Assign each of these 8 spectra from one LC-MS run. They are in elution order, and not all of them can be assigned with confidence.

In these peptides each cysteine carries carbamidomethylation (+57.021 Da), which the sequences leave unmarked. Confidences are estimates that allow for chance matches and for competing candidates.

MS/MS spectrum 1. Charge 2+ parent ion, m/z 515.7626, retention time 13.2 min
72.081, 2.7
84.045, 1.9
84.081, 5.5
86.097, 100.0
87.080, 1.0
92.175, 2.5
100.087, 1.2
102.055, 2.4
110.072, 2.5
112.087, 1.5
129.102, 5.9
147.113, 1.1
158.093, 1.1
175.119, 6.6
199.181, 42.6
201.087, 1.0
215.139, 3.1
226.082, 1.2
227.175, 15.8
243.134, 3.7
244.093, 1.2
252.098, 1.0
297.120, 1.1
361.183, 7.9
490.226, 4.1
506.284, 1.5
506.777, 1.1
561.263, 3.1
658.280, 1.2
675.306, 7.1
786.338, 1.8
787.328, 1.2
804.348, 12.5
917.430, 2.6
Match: ILENAEGER
Probability correct: 99%
Assignments:
84.045  Imm-E-H2O
86.097  Imm-L/I
102.055  Imm-E
112.087  Imm-R-NH3
158.093  y1-NH3
175.119  y1
199.181  a2
201.087  int. AE
215.139  int. LE-CO
226.082  int. EN-H2O
227.175  b2
243.134  int. LE
244.093  int. EN
361.183  y3
490.226  y4
561.263  y5
658.280  y6-NH3
675.306  y6
786.338  y7-H2O
787.328  y7-NH3
804.348  y7
917.430  y8

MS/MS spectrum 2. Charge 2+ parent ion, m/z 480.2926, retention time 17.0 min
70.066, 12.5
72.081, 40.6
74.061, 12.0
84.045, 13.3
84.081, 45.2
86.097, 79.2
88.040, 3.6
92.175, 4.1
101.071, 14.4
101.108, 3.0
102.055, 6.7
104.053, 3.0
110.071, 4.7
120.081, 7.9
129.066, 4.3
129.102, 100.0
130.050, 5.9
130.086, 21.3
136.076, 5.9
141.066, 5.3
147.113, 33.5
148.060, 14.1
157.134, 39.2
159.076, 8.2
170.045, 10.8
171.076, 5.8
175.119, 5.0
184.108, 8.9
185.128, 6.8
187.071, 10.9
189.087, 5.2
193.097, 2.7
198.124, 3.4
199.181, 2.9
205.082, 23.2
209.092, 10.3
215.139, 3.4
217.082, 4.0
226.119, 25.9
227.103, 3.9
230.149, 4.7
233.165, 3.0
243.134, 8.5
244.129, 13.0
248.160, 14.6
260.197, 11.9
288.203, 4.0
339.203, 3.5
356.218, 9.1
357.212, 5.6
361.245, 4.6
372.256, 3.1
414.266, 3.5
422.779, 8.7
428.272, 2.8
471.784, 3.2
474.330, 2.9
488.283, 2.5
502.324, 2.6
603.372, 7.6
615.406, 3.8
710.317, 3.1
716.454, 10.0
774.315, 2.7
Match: DKIEIITK
Probability correct: 90%
Competing matches: TDKIIELK [5%]
The evidence is split between these peptides.
Assignments for the leading candidate:
74.061  Imm-T
84.045  Imm-E-H2O
84.081  Imm-K-NH3
86.097  Imm-L/I
88.040  a1
101.108  Imm-K
102.055  Imm-E
129.102  y1-H2O
130.086  y1-NH3
147.113  y1
226.119  b2-H2O
227.103  b2-NH3
230.149  y2-H2O
244.129  b2
248.160  y2
339.203  b3-H2O
356.218  int. IEI
357.212  b3
361.245  y3
414.266  y7-NH3++
422.779  y7++
471.784  p-NH3++
474.330  y4
603.372  y5
716.454  y6

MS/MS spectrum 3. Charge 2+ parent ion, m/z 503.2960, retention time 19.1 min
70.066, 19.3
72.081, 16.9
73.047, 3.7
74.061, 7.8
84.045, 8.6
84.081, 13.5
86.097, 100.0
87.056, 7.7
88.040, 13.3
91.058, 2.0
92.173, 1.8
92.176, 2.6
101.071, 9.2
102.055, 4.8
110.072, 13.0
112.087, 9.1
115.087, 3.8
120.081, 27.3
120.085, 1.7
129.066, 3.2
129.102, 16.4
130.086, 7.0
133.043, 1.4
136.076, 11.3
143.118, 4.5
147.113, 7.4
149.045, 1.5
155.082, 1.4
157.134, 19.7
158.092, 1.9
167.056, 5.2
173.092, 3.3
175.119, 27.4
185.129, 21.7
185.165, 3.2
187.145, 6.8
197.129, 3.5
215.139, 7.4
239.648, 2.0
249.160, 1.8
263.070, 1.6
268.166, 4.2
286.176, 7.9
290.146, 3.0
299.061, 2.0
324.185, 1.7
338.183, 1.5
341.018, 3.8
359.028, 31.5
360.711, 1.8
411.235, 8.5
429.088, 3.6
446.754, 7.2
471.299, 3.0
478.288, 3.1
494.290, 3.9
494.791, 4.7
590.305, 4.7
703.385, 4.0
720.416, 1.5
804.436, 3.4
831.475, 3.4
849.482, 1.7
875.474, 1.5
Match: ALLRDVYR
Probability correct: 80%
Competing matches: something unlisted [20%]
Assignments:
72.081  Imm-V
86.097  Imm-L/I
88.040  Imm-D
112.087  Imm-R-NH3
136.076  Imm-Y
157.134  a2
158.092  y1-NH3
175.119  y1
185.129  b2
338.183  y2
411.235  y6++
494.290  p-H2O++
494.791  p-H2O++ iso1
804.436  y6-NH3
831.475  b7

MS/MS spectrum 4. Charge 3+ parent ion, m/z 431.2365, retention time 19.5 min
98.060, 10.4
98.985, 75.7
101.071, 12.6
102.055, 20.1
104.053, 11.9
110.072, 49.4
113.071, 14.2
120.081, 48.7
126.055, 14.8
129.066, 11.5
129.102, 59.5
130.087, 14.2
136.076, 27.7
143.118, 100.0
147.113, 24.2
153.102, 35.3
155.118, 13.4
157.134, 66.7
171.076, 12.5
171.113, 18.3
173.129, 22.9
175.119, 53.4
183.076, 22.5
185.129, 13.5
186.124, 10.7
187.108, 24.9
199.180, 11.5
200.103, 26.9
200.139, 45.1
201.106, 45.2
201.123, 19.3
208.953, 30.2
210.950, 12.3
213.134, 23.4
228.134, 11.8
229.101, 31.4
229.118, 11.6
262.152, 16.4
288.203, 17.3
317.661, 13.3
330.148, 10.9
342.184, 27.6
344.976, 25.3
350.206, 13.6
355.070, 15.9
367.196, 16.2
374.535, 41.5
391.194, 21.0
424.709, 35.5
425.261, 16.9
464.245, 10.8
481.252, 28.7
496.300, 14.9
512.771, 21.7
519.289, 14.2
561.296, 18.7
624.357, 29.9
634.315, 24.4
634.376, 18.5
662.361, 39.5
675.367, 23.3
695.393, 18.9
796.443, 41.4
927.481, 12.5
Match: GIPPMTAGAAHIR
Probability correct: 99%
Assignments:
104.053  Imm-M
110.072  Imm-H
143.118  a2
153.102  b2-H2O
171.113  b2
175.119  y1
200.103  int. AGA
213.134  y3++
288.203  y2
330.148  int. PMT
342.184  y10+++
374.535  y11+++
425.261  y3
464.245  y9++
496.300  y4
512.771  y10++
561.296  y11++
624.357  y6
695.393  y7
796.443  y8
927.481  y9

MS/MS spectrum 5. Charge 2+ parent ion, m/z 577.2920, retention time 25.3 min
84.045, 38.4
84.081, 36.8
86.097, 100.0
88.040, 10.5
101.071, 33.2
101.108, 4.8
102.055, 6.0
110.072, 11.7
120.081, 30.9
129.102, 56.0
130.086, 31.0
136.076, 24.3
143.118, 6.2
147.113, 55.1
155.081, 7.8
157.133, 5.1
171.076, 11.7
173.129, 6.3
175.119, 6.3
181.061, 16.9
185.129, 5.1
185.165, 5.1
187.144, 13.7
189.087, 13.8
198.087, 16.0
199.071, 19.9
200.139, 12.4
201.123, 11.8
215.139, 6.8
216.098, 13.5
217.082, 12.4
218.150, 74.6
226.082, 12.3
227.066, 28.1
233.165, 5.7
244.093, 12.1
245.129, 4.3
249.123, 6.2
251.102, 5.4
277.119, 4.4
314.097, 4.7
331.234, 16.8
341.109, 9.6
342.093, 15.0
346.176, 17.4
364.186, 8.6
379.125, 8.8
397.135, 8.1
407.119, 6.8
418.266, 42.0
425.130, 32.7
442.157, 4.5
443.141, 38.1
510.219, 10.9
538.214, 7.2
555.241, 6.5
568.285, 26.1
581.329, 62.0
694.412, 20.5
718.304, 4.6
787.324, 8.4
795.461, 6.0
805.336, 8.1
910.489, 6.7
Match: QDDTLYSIAK
Probability correct: 99%
Assignments:
84.045  Imm-Q-NH3
84.081  Imm-K-NH3
86.097  Imm-L/I
88.040  Imm-D
101.071  a1
101.108  Imm-K
129.102  y1-H2O
130.086  y1-NH3
136.076  Imm-Y
147.113  y1
157.133  int. IA-CO
185.129  int. IA
187.144  int. TL-CO
189.087  int. DT-CO
199.071  int. DT-H2O
200.139  y2-H2O
201.123  y2-NH3
215.139  int. TL
216.098  a2
217.082  int. DT
218.150  y2
226.082  b2-H2O
227.066  b2-NH3
244.093  b2
251.102  int. YS
331.234  y3
341.109  b3-H2O
342.093  b3-NH3
346.176  int. LYS-H2O
364.186  int. LYS
418.266  y4
442.157  b4-H2O
443.141  b4-NH3
555.241  b5-H2O
568.285  p-H2O++
581.329  y5
694.412  y6
718.304  b6-H2O
795.461  y7
805.336  b7-H2O
910.489  y8

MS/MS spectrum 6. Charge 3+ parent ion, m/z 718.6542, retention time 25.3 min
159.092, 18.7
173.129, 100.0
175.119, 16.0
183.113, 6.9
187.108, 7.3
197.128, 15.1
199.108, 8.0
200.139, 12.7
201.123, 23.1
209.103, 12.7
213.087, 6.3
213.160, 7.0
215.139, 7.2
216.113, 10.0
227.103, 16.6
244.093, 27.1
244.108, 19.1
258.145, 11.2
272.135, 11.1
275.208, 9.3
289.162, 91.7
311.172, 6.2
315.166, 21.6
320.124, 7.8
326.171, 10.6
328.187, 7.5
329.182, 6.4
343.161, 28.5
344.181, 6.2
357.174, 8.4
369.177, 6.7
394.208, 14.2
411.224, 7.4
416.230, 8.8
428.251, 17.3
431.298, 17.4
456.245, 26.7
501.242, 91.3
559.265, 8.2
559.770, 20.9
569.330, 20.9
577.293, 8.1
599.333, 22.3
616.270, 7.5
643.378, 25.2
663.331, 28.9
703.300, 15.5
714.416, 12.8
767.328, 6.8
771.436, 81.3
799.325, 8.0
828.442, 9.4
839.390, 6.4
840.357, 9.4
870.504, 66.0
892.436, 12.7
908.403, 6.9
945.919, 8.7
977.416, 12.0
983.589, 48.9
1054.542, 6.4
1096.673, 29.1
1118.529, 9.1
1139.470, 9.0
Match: TVGWIAHWSEM(ox)HSDPDNR
Probability correct: 99%
Assignments:
159.092  Imm-W
173.129  a2
175.119  y1
183.113  b2-H2O
201.123  b2
258.145  b3
272.135  y2-NH3
289.162  y2
501.242  y4
616.270  y5
703.300  y6
767.328  y13-CH4SO++
799.325  y13++
840.357  y7
977.416  y16++
1139.470  y10-CH4SO

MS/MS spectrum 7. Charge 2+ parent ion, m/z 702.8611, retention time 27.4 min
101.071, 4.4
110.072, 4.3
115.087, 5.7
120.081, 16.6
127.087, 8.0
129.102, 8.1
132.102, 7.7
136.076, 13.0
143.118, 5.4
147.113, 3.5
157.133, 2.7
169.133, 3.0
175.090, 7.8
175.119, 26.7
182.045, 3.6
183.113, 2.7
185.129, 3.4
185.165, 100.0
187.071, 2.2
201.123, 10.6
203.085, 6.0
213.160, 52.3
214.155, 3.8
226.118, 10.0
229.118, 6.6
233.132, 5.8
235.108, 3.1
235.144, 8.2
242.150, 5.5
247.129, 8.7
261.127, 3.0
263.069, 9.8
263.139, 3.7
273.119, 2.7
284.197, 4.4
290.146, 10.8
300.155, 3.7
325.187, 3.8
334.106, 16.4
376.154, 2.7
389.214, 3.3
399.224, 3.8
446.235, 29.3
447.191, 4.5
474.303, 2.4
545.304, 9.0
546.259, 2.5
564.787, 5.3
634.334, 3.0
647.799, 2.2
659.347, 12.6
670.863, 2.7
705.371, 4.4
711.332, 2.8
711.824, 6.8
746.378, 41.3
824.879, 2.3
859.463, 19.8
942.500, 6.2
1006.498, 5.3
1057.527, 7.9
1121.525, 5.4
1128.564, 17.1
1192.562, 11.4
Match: VIADM(ox)LSNVGVDR
Probability correct: 99%
Assignments:
157.133  int. IA-CO
175.119  y1
183.113  int. LS-H2O
185.129  int. IA
185.165  a2
187.071  int. AD
201.123  int. LS
213.160  b2
233.132  int. M(ox)L-CO
261.127  int. M(ox)L
263.069  int. DM(ox)
273.119  y2-NH3
284.197  b3
290.146  y2
300.155  int. IAD
334.106  int. ADM(ox)
376.154  int. DM(ox)L
389.214  y3
399.224  b4
446.235  y4
447.191  int. IADM(ox)
545.304  y5
546.259  b5
659.347  b6
670.863  p-CH4SO++
746.378  b7
859.463  y8
942.500  y9-CH4SO
1006.498  y9
1057.527  y10-CH4SO
1121.525  y10
1128.564  y11-CH4SO
1192.562  y11

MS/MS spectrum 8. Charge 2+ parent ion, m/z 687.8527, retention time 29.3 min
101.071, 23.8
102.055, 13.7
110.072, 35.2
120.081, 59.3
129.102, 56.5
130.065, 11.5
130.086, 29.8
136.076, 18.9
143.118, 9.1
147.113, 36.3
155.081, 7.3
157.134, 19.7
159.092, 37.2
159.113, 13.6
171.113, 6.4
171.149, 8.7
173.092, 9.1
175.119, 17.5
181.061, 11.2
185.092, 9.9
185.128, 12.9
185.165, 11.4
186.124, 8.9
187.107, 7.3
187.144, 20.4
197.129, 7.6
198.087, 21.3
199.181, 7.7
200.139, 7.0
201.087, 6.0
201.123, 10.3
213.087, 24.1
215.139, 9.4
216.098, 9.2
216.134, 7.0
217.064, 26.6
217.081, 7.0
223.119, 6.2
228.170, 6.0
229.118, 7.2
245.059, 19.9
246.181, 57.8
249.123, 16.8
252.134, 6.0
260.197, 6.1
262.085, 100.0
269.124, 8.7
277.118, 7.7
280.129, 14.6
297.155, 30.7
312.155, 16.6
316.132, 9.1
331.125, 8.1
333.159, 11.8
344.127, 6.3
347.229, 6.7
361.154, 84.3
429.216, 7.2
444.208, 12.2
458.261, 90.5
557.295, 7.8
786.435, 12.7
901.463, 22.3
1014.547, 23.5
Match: M(ox)NVIDTNIPDVK
Probability correct: 99%
Assignments:
129.102  y1-H2O
130.086  y1-NH3
147.113  y1
198.087  b2-CH4SO
228.170  y2-H2O
245.059  b2-NH3
246.181  y2
262.085  b2
297.155  b3-CH4SO
312.155  int. PDV
331.125  int. DTN
333.159  a3
344.127  b3-NH3
361.154  b3
444.208  int. IDTN
458.261  y4
786.435  y7
901.463  y8
1014.547  y9

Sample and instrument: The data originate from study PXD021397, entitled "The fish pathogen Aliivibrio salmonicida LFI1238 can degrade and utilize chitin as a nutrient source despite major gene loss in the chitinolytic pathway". The sample material stems from Aliivibrio salmonicida LFI1238. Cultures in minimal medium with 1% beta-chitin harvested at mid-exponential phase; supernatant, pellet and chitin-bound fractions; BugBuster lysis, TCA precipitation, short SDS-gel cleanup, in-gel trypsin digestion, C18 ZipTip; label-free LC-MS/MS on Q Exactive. Peptides were generated by digestion with trypsin. Setup: Q Exactive, HCD.